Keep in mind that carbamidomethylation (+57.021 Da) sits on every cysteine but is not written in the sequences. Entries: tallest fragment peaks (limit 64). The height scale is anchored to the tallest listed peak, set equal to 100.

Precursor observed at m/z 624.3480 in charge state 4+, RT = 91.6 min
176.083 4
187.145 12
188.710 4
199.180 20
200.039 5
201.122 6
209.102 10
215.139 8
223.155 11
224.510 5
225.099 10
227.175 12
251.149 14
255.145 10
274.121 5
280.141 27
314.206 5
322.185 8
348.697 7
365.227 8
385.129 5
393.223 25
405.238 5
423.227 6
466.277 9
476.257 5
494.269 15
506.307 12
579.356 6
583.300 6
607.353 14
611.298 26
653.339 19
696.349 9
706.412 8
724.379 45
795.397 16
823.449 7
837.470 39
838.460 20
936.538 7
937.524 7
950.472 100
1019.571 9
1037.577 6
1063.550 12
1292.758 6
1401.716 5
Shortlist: no reliable match
Observed mass: 2493.363 Da

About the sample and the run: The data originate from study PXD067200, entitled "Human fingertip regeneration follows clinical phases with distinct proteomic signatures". Derived from Homo sapiens. Sample details: material: wound fluid; clinical group: fingertip amputation wound; treatment: silicone finger cap. Cleaved with trypsin. The spectra were recorded on Q Exactive HF.